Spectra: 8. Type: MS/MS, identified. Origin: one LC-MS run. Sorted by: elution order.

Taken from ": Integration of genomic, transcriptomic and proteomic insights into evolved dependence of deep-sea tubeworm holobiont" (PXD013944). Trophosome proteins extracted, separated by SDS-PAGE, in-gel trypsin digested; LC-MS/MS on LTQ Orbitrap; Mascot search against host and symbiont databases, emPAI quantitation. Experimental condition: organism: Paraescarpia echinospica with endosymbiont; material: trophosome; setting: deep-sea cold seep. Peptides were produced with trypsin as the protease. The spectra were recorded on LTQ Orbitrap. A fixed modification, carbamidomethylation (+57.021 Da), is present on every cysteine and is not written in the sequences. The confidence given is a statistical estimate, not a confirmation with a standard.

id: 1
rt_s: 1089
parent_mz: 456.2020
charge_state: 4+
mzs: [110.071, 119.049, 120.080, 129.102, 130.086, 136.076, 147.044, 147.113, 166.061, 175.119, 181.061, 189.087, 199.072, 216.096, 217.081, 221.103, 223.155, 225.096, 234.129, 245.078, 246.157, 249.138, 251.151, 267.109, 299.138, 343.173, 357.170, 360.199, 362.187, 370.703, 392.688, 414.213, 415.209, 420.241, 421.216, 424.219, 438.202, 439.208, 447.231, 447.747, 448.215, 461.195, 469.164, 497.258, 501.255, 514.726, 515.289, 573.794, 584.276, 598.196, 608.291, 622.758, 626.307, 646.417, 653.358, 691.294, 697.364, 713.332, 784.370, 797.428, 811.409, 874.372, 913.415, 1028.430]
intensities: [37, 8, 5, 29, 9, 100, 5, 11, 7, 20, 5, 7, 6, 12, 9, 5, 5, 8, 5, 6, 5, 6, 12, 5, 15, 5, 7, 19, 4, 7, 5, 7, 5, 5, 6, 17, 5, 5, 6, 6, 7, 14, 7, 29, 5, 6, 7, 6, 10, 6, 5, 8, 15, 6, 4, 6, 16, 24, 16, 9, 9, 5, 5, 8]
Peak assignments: 175.119 (y1 +R) | 246.157 (y2 +A) | 360.199 (y3 +N) | 497.258 (y4 +H) | 626.307 (y5 +E) | 713.332 (y6 +S) | 357.170 (y6^2+) | 784.370 (y7 +A) | 392.688 (y7^2+) | 913.415 (y8 +E) | 1028.430 (y9 +D) | 514.726 (y9^2+) | 622.758 (y11^2+ +SE) | 691.294 (y12^2+ +H) | 461.195 (y12^3+) | 343.173 (y3-NH3) | 608.291 (y5-H2O) | 299.138 (a2) | 189.087 (SE-CO internal) | 199.072 (SE-H2O internal) | 217.081 (SE internal) | 223.155 (LH-CO internal) | 225.096 (HS internal) | 245.078 (ED internal) | 251.151 (LH internal) | 267.109 (EH internal) | 414.213 (YLH internal) | 469.164 (HSED internal) | 110.071 (imm(H)) | 136.076 (imm(Y))
Candidate sequences:
1) YYLHSEDEASEHNAR selected as M+1, probability 99%

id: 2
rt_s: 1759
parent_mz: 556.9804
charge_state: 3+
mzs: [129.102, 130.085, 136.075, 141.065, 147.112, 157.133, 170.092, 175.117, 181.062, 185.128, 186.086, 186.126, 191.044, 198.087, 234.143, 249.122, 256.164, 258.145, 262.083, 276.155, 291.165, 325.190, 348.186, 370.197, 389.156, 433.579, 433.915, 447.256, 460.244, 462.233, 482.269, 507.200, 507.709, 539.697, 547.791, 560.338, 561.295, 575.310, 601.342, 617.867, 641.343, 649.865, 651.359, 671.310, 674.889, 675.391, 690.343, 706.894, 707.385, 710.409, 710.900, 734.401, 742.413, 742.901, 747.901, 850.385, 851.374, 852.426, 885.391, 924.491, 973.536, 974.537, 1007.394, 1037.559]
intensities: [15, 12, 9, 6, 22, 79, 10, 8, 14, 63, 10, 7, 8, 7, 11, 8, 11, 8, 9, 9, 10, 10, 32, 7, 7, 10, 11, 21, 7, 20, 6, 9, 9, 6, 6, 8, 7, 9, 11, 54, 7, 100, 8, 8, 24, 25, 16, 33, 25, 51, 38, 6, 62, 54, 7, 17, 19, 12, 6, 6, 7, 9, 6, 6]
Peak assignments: 147.112 (y1 +K) | 234.143 (y2 +S) | 291.165 (y3 +G) | 348.186 (y4 +G) | 447.256 (y5 +V) | 560.338 (y6 +I) | 974.537 (y10) | 601.342 (y12^2+ +AR) | 649.865 (y13^2+ +P) | 706.894 (y14^2+ +N) | 742.413 (y15^2+ +A) | 185.128 (b2 +AL) | 256.164 (b3 +A) | 1037.559 (b10) | 129.102 (y1-H2O) | 130.085 (y1-NH3) | 617.867 (y13-CH4SO^2+) | 641.343 (y13-NH3^2+) | 674.889 (y14-CH4SO^2+) | 710.409 (y15-CH4SO^2+) | 157.133 (a2) | 186.086 (AN internal) | 675.391 (y14-CH4SO^2+ 13C)
Candidate sequences:
1) ALANPARPM[Oxidation]VAIVGGSK selected as M+1, probability 98%

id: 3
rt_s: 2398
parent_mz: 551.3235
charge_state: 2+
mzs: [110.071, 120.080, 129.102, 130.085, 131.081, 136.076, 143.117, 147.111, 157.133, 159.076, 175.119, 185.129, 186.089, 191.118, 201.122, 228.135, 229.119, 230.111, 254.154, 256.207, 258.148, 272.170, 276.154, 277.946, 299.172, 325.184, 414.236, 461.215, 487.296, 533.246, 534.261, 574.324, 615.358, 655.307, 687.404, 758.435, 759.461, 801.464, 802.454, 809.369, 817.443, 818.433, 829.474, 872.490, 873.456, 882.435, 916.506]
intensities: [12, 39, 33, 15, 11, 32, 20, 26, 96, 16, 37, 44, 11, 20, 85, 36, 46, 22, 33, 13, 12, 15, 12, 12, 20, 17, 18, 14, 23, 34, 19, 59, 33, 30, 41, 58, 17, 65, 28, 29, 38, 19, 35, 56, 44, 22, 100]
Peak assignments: 147.111 (y1 +K) | 276.154 (y2 +E) | 574.324 (y5 +GQI) | 687.404 (y6 +L) | 758.435 (y7 +A) | 829.474 (y8 +A) | 916.506 (y9 +S) | 185.129 (b2 +AL) | 414.236 (b5 +SAA) | 129.102 (y1-H2O) | 130.085 (y1-NH3) | 258.148 (y2-H2O) | 254.154 (b3-H2O) | 325.184 (b4-H2O) | 157.133 (a2) | 230.111 (SAA internal) | 299.172 (LGQ internal)
Candidate sequences:
1) ALSAALGQIEK selected as M+1, probability 99%

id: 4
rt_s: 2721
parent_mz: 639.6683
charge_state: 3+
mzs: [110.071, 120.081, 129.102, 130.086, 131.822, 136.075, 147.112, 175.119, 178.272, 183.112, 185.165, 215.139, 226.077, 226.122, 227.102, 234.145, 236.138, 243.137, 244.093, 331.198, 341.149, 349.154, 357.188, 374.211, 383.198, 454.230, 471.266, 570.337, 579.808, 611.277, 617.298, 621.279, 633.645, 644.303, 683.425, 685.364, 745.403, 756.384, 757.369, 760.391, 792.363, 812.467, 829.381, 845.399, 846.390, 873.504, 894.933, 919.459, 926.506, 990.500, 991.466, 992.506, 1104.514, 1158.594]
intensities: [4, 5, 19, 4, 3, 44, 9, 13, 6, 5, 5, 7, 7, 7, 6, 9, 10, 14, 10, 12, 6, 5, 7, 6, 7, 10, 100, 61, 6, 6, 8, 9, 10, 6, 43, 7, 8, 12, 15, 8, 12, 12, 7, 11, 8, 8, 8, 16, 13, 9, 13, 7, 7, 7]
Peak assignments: 175.119 (y1 +R) | 374.211 (y3 +QA) | 471.266 (y4 +P) | 236.138 (y4^2+) | 570.337 (y5 +V) | 683.425 (y6 +I) | 812.467 (y7 +E) | 926.506 (y8 +N) | 243.137 (b2 +LE) | 685.364 (b6) | 756.384 (b7 +A) | 919.459 (b8 +Y) | 990.500 (b9 +A) | 1104.514 (b10 +N) | 617.298 (b11^2+ +E) | 357.188 (y3-NH3) | 215.139 (a2) | 244.093 (EN internal) | 349.154 (YAN internal) | 136.075 (imm(Y))
Candidate sequences:
1) LENKAEAYANEIVPQAR selected as M+1, probability 99%

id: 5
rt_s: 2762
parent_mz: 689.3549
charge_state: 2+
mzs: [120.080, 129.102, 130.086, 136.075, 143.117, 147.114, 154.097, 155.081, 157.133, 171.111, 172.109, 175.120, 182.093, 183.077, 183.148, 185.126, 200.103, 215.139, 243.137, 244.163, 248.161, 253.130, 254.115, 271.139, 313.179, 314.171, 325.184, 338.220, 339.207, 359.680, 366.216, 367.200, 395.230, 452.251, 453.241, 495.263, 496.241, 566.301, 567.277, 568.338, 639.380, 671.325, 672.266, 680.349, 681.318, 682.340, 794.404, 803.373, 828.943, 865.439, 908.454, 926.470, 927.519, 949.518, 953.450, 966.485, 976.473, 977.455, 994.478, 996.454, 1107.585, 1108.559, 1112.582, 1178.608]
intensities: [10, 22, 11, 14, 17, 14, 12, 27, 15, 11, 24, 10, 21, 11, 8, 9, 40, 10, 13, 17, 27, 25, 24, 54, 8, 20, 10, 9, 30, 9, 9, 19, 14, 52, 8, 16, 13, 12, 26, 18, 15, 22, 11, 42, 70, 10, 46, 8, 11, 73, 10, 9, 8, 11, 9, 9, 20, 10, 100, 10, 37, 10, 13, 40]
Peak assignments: 147.114 (y1 +K) | 248.161 (y2 +T) | 395.230 (y3 +F) | 452.251 (y4 +G) | 567.277 (y5 +N[Deamidated]) | 681.318 (y6 +N) | 794.404 (y7 +I) | 865.439 (y8 +A) | 994.478 (y9 +E) | 1107.585 (y10 +I) | 1178.608 (y11 +A) | 200.103 (b2 +QA) | 271.139 (b3 +A) | 926.470 (b9) | 129.102 (y1-H2O) | 130.086 (y1-NH3) | 976.473 (y9-H2O) | 977.455 (y9-NH3) | 182.093 (b2-H2O) | 183.077 (b2-NH3) | 253.130 (b3-H2O) | 254.115 (b3-NH3) | 366.216 (b4-H2O) | 367.200 (b4-NH3) | 495.263 (b5-H2O) | 496.241 (b5-NH3) | 566.301 (b6-H2O) | 908.454 (b9-H2O) | 172.109 (a2) | 680.349 (precursor-H2O^2+) | 157.133 (AI-CO internal) | 185.126 (AI internal) | 314.171 (AIE internal) | 120.080 (imm(F))
Candidate sequences:
1) QAAIEAINN[Deamidated]GFTK, probability 95%

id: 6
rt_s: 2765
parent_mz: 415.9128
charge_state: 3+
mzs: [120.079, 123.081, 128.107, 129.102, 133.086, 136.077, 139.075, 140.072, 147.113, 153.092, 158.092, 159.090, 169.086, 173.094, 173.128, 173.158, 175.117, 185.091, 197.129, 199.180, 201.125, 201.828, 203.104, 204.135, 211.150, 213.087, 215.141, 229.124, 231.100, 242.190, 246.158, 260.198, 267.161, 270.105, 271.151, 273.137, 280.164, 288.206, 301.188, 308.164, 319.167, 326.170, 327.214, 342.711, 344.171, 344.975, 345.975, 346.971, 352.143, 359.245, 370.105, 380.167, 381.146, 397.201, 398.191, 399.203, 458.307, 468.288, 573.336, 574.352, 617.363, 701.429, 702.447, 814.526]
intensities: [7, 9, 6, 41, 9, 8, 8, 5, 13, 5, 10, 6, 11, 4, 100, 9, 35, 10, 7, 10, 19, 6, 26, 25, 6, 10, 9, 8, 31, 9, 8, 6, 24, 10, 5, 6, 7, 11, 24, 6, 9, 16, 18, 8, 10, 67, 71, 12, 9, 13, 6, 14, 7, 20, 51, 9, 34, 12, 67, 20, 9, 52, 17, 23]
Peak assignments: 175.117 (y1 +R) | 246.158 (y2 +A) | 359.245 (y3 +L) | 458.307 (y4 +V) | 573.336 (y5 +D) | 701.429 (y6 +K) | 814.526 (y7 +I) | 201.125 (b2 +SL) | 158.092 (y1-NH3) | 342.711 (y6-NH3^2+) | 173.128 (a2)
Candidate sequences:
1) SLTEIKDVLAR selected as M+1, probability 99%

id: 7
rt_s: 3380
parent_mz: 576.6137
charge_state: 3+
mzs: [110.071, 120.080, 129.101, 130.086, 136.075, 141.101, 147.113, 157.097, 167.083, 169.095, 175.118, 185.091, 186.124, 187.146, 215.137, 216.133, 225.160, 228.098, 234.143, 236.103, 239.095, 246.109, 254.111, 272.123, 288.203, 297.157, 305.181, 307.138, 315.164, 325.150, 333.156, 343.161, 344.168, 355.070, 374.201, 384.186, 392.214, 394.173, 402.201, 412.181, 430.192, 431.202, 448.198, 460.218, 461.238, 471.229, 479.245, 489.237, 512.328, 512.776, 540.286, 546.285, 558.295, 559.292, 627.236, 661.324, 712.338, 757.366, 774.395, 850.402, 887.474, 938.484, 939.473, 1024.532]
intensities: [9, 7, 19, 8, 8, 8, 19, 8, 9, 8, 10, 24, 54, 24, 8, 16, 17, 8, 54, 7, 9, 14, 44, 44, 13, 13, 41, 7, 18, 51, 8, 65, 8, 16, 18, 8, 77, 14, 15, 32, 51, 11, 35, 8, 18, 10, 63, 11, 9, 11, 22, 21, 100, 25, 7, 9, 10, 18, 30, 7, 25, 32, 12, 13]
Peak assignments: 175.118 (y1 +R) | 288.203 (y2 +I) | 546.285 (y4 +EE) | 661.324 (y5 +D) | 774.395 (y6 +I) | 887.474 (y7 +I) | 1024.532 (y8 +H) | 512.776 (y8^2+) | 757.366 (y13^2+) | 186.124 (a2) | 110.071 (imm(H))
Candidate sequences:
1) NVSDDTAHIIDEEIR selected as M+1, probability 95%

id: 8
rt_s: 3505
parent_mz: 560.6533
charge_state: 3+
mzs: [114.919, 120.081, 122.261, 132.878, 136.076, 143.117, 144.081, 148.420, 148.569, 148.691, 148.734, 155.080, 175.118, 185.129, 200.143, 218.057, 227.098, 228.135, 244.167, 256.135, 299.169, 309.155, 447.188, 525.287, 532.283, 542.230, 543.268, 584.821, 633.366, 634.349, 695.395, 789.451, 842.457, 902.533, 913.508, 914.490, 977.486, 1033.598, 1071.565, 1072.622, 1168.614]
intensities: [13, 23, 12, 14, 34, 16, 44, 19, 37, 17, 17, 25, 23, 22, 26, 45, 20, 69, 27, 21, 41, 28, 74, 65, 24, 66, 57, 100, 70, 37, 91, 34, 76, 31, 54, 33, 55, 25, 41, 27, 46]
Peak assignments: 175.118 (y1 +R) | 525.287 (y5) | 695.395 (y7 +GL) | 842.457 (y8 +F) | 913.508 (y9 +A) | 1071.565 (y11 +GT) | 1168.614 (y12 +P) | 584.821 (y12^2+) | 634.349 (y13^2+ +V) | 228.135 (b3 +AGV) | 299.169 (b4 +A) | 200.143 (a3) | 155.080 (PG internal) | 185.129 (AL internal) | 120.081 (imm(F))
Candidate sequences:
1) AGVALVPGTAFGLGGHVR selected as M+1, probability 99%